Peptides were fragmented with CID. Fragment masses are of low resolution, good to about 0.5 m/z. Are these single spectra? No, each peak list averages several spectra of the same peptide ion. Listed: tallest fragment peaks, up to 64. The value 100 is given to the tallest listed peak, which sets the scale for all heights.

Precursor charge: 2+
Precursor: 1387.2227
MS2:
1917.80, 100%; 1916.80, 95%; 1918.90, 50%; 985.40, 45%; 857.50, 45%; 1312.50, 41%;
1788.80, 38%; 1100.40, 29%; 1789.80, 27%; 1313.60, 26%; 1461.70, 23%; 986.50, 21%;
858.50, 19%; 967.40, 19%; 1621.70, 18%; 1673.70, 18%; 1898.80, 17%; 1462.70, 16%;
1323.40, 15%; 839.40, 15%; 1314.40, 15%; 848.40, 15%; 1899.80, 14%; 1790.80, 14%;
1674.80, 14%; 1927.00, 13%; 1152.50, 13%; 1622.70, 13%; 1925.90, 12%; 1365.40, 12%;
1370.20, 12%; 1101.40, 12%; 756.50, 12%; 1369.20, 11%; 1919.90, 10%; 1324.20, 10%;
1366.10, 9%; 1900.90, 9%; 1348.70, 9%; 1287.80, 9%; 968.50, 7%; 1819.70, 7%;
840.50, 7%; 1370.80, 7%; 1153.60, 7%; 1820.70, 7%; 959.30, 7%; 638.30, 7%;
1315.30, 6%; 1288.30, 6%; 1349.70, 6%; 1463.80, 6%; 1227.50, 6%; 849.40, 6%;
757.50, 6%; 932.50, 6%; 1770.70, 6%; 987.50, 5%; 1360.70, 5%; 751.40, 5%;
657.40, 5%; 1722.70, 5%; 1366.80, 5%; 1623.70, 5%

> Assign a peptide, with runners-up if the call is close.
KAGWTIVTPPTPVIPDDHPLWMSSK (prob. 0.99)

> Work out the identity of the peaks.
638.30  y5
657.40  b6
751.40  y6
756.50  b7
757.50  b7 iso1
839.40  b8-H2O
848.40  y7
849.40  y7 iso1
857.50  b8
858.50  b8 iso1
967.40  y8-H2O
968.50  y8-H2O iso1
985.40  y8
986.50  y8 iso1
1100.40  y9
1101.40  y9 iso1
1152.50  b11
1153.60  b11 iso1
1287.80  y23^2
1312.50  y11
1313.60  y11 iso1
1323.40  y24^2
1348.70  b13
1349.70  b13 iso1
1461.70  b14
1462.70  b14 iso1
1621.70  y14
1622.70  y14 iso1
1673.70  b16
1674.80  b16 iso1
1722.70  y15
1770.70  b17-H2O
1788.80  b17
1789.80  b17 iso1
1819.70  y16
1820.70  y16 iso1
1898.80  y17-H2O
1916.80  y17
1917.80  y17 iso1
1925.90  b18
1927.00  b18 iso1

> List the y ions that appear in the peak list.
y5, y6, y7, y8, y9, y11, y14, y15, y16, y17, y23 and y24.

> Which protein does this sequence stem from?
Glycine amidinotransferase, mitochondrial (Gatm, P50442), residues 332 to 356.

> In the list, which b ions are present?
b6, b7, b8, b11, b13, b14, b16, b17 and b18.